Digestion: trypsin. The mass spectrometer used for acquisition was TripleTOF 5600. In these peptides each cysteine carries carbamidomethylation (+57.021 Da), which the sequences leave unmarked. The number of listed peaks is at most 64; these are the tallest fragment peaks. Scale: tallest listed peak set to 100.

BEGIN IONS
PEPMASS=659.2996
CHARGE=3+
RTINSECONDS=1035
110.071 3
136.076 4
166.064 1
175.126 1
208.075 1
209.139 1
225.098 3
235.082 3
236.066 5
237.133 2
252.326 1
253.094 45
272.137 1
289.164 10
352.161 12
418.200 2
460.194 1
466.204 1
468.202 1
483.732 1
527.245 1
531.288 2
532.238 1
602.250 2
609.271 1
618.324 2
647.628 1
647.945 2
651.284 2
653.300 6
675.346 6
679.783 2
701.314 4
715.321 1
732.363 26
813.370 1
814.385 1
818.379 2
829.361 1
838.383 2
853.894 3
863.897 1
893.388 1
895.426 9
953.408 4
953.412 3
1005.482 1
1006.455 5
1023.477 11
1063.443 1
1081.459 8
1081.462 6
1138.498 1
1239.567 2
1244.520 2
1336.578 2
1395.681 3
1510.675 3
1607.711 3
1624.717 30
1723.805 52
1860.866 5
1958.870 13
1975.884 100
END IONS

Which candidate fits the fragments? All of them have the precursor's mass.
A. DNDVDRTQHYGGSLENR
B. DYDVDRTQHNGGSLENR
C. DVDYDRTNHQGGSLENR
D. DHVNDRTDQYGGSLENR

D, peptide DHVNDRTDQYGGSLENR.

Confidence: 99%
Interpreted peaks: imm. H 110.071, imm. Y 136.076, int HV-28 209.139, a2 225.098, b2-18 235.082, int HV 237.133, b2 253.094, y2-17 272.137, y2 289.164, b3 352.161, y3 418.200, b4 466.204, b8-18^2 468.202, y4 531.288, b9-18^2 532.238, y5 618.324, b11^2 651.284, precursor-18^3 653.300, y6 675.346, b12^2 679.783, y7 732.363, b7 838.383, y15-17^2 853.894, y8 895.426, b8 953.408, y9-18 1005.482, y9-17 1006.455, y9 1023.477, b9-18 1063.443, b9 1081.462, y10 1138.498, y11 1239.567, b10 1244.520, y12 1395.681, y13 1510.675, y14-17 1607.711, y14 1624.717, y15 1723.805, y16 1860.866, precursor 1975.884